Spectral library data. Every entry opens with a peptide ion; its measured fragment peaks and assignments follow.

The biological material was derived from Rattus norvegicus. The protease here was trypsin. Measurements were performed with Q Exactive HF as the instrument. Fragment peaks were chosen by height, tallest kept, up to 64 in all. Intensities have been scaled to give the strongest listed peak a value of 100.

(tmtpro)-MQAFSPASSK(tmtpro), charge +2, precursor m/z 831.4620
1) m=110.071 i=5
2) m=120.081 i=2 (imm. F)
3) m=138.055 i=3
4) m=175.119 i=3
5) m=179.170 i=2
6) m=230.170 i=10
7) m=232.177 i=3
8) m=233.180 i=7
9) m=305.215 i=12 (tag ion)
10) m=323.225 i=10
11) m=348.257 i=2
12) m=388.288 i=3
13) m=408.260 i=5 (a1)
14) m=436.255 i=19 (b1)
15) m=451.320 i=11 (y1)
16) m=536.319 i=3 (a2)
17) m=538.352 i=9 (y2)
18) m=564.313 i=20 (b2)
19) m=607.355 i=5 (a3)
20) m=625.384 i=12 (y3)
21) m=632.337 i=5
22) m=635.350 i=26 (b3)
23) m=696.421 i=3 (y4)
24) m=702.449 i=2
25) m=724.381 i=1
26) m=747.397 i=2
27) m=754.424 i=8 (a4)
28) m=775.465 i=2 (y5-H2O)
29) m=782.419 i=28 (b4)
30) m=792.472 i=1
31) m=793.474 i=49 (y5)
32) m=803.429 i=3
33) m=803.495 i=1
34) m=818.435 i=2
35) m=822.457 i=3 (parent-H2O++)
36) m=841.455 i=5 (a5)
37) m=851.441 i=4 (b5-H2O)
38) m=852.429 i=1 (b5-NH3)
39) m=869.451 i=32 (b5)
40) m=880.506 i=25 (y6)
41) m=1009.552 i=2 (a7)
42) m=1016.480 i=2
43) m=1027.575 i=12 (y7)
44) m=1037.542 i=7 (b7)
45) m=1098.613 i=10 (y8)
46) m=1124.573 i=4 (b8)
47) m=1193.593 i=2 (b9-H2O)
48) m=1209.643 i=3 (y9-NH3)
49) m=1211.605 i=3 (b9)
50) m=1226.672 i=7 (y9)
51) m=1229.614 i=2
52) m=1268.609 i=1
53) m=1276.629 i=2
54) m=1357.712 i=4
55) m=1429.745 i=3
56) m=1432.753 i=4
57) m=1470.766 i=2
58) m=1474.767 i=2
59) m=1483.760 i=5
60) m=1486.775 i=8
61) m=1500.780 i=52
62) m=1504.792 i=61
63) m=1644.896 i=3
64) m=1661.919 i=100 (parent)
Estimated confidence: 99%

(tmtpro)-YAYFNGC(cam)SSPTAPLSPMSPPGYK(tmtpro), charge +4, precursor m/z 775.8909
1) m=120.081 i=19 (imm. F)
2) m=136.076 i=6 (imm. Y)
3) m=155.081 i=4 (internal-PG)
4) m=157.097 i=6 (internal-SP-CO)
5) m=172.072 i=2 (internal-NG)
6) m=181.097 i=6
7) m=183.149 i=4 (internal-PL-CO)
8) m=185.092 i=4 (internal-SP)
9) m=201.106 i=3 (internal-PM-CO)
10) m=211.144 i=4 (internal-PL)
11) m=214.119 i=2
12) m=229.100 i=4 (internal-PM)
13) m=230.170 i=3
14) m=252.134 i=6 (internal-PPG)
15) m=262.119 i=3 (internal-FN)
16) m=268.129 i=2
17) m=270.145 i=3 (internal-PTA)
18) m=280.167 i=5 (internal-PLS-H2O)
19) m=298.122 i=6 (internal-SPM-H2O)
20) m=298.176 i=9 (internal-PLS)
21) m=305.214 i=3 (tag ion)
22) m=316.132 i=7 (internal-SPM)
23) m=319.141 i=5 (internal-FNG)
24) m=323.225 i=3
25) m=327.203 i=2
26) m=440.284 i=3 (a1)
27) m=451.320 i=15 (y1)
28) m=468.278 i=8 (b1)
29) m=535.324 i=3
30) m=539.315 i=17 (b2)
31) m=549.304 i=3
32) m=567.315 i=3 (internal-PTAPLS)
33) m=595.292 i=3
34) m=613.300 i=3 (internal-PLSPMS)
35) m=614.383 i=9 (y2)
36) m=647.404 i=2
37) m=648.408 i=11
38) m=665.435 i=6
39) m=671.405 i=19 (y3)
40) m=674.383 i=4 (a3)
41) m=702.377 i=51 (b3)
42) m=708.383 i=4
43) m=748.472 i=10
44) m=768.458 i=67 (y4)
45) m=821.453 i=3 (a4)
46) m=849.447 i=26 (b4)
47) m=865.510 i=100 (y5)
48) m=952.542 i=10 (y6)
49) m=963.489 i=13 (b5)
50) m=1020.511 i=21 (b6)
51) m=1152.545 i=3 (a7)
52) m=1180.538 i=8 (b7)
53) m=1180.636 i=11 (y8)
54) m=1267.570 i=6 (b8)
55) m=1318.581 i=2
56) m=1326.611 i=3 (a9)
57) m=1336.591 i=8 (b9-H2O)
58) m=1354.606 i=12 (b9)
59) m=1477.805 i=3 (y11)
60) m=1547.716 i=3
61) m=1552.709 i=2 (b11)
62) m=1605.728 i=3 (b12-H2O)
63) m=1623.743 i=3 (b12)
64) m=1774.009 i=2
Estimated confidence: 99%

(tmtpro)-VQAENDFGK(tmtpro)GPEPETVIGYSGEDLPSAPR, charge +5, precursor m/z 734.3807
1) m=110.071 i=10
2) m=120.081 i=9 (imm. F)
3) m=136.076 i=9 (imm. Y)
4) m=158.092 i=4 (y1-NH3)
5) m=175.119 i=30 (y1)
6) m=227.103 i=4
7) m=230.170 i=4
8) m=233.180 i=3
9) m=245.077 i=3
10) m=255.145 i=3 (y2-NH3)
11) m=269.124 i=3
12) m=287.135 i=4
13) m=288.203 i=3
14) m=304.161 i=91
15) m=305.214 i=9 (tag ion)
16) m=310.140 i=3
17) m=323.225 i=8
18) m=388.288 i=4
19) m=390.304 i=5
20) m=402.162 i=3
21) m=404.283 i=5 (b1)
22) m=413.130 i=5
23) m=418.298 i=10
24) m=419.188 i=23
25) m=430.241 i=3 (y4)
26) m=440.283 i=3
27) m=451.320 i=11
28) m=517.189 i=4
29) m=519.346 i=5
30) m=522.357 i=5
31) m=527.294 i=18 (y5)
32) m=532.342 i=6 (b2)
33) m=548.373 i=7
34) m=549.376 i=12
35) m=550.378 i=21
36) m=593.396 i=5
37) m=603.378 i=5 (b3)
38) m=605.253 i=11
39) m=632.431 i=3
40) m=637.410 i=4
41) m=640.378 i=5 (y6)
42) m=646.411 i=3
43) m=647.413 i=23
44) m=651.308 i=4
45) m=706.451 i=8
46) m=716.285 i=44
47) m=716.449 i=3
48) m=717.269 i=7
49) m=719.425 i=4
50) m=732.422 i=3 (b4)
51) m=747.458 i=5
52) m=755.406 i=3 (y7)
53) m=764.393 i=6
54) m=847.486 i=5
55) m=961.489 i=5 (b6)
56) m=977.531 i=4
57) m=1028.501 i=3 (y10)
58) m=1106.572 i=9
59) m=1186.721 i=3
60) m=1248.584 i=3 (y12)
61) m=1467.915 i=100
62) m=1597.882 i=6 (b9)
63) m=1654.906 i=4 (b10)
64) m=1880.995 i=7 (b12)
Estimated confidence: 99%

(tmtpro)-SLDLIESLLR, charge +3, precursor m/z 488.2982
1) m=156.113 i=2
2) m=158.092 i=3 (y1-NH3)
3) m=173.128 i=2 (internal-SL-CO)
4) m=175.119 i=16 (y1)
5) m=199.071 i=2 (internal-ES-H2O)
6) m=199.180 i=3 (internal-LI-CO)
7) m=201.123 i=3 (internal-SL)
8) m=215.139 i=2 (internal-IE-CO)
9) m=217.082 i=1 (internal-ES)
10) m=227.175 i=1 (internal-LI)
11) m=243.134 i=2 (internal-IE)
12) m=271.177 i=7 (y2-NH3)
13) m=288.203 i=6 (y2)
14) m=305.215 i=2 (tag ion)
15) m=312.155 i=4 (internal-IES-H2O)
16) m=316.096 i=1
17) m=330.166 i=3 (internal-IES)
18) m=348.256 i=1
19) m=374.236 i=2
20) m=384.260 i=2 (y3-NH3)
21) m=388.290 i=1
22) m=392.246 i=10 (b1)
23) m=401.287 i=5 (y3)
24) m=418.299 i=1
25) m=461.305 i=1
26) m=471.292 i=1 (y4-NH3)
27) m=477.335 i=1 (a2)
28) m=505.330 i=8 (b2)
29) m=548.372 i=1
30) m=599.351 i=10 (y5-H2O)
31) m=617.362 i=64 (y5)
32) m=619.355 i=4
33) m=620.357 i=100 (b3)
34) m=666.321 i=1
35) m=702.448 i=1
36) m=705.447 i=7 (a4)
37) m=712.431 i=1 (y6-H2O)
38) m=730.446 i=20 (y6)
39) m=732.440 i=2
40) m=733.441 i=49 (b4)
41) m=800.520 i=1
42) m=843.530 i=3 (y7)
43) m=846.525 i=3 (b5)
44) m=958.557 i=1 (y8)
Estimated confidence: 99%

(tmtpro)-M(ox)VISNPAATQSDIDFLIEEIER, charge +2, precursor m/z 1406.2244
1) m=110.071 i=11
2) m=120.081 i=15 (imm. F)
3) m=121.029 i=6
4) m=136.076 i=9
5) m=138.055 i=100
6) m=138.060 i=5
7) m=144.066 i=13
8) m=159.092 i=7
9) m=167.034 i=7
10) m=168.066 i=41
11) m=175.119 i=24 (y1)
12) m=186.076 i=34
13) m=204.079 i=5
14) m=204.087 i=82
15) m=230.170 i=12
16) m=233.128 i=7
17) m=233.180 i=7
18) m=274.092 i=36
19) m=305.214 i=13 (tag ion)
20) m=360.257 i=5
21) m=366.139 i=27
22) m=388.252 i=11
23) m=418.299 i=7
24) m=433.309 i=5
25) m=451.320 i=24
26) m=452.249 i=12 (b1)
27) m=487.319 i=14 (b2-CH4SO)
28) m=551.318 i=11 (b2)
29) m=588.293 i=5
30) m=600.404 i=14 (b3-CH4SO)
31) m=664.402 i=10 (b3)
32) m=675.331 i=9 (y5)
33) m=675.379 i=5
34) m=677.415 i=40
35) m=687.436 i=10 (b4-CH4SO)
36) m=751.434 i=7 (b4)
37) m=783.470 i=6
38) m=791.505 i=5
39) m=801.480 i=26 (b5-CH4SO)
40) m=807.402 i=6
41) m=837.486 i=5 (a5)
42) m=865.478 i=19 (b5)
43) m=901.497 i=7 (y7)
44) m=921.491 i=6
45) m=1000.636 i=10
46) m=1048.568 i=33 (y8)
47) m=1049.552 i=16
48) m=1104.604 i=8 (b8)
49) m=1161.630 i=9
50) m=1163.610 i=9
51) m=1274.713 i=12
52) m=1276.687 i=25 (y10)
53) m=1362.871 i=11
54) m=1388.775 i=6
55) m=1389.767 i=9
56) m=1478.740 i=6 (y12)
57) m=1558.899 i=10
58) m=1707.850 i=9 (y14)
59) m=1778.886 i=7 (y15)
60) m=1946.980 i=34 (y17)
61) m=2148.043 i=9 (y19)
62) m=2729.420 i=15
63) m=2746.441 i=84
64) m=2792.385 i=14
Estimated confidence: 99%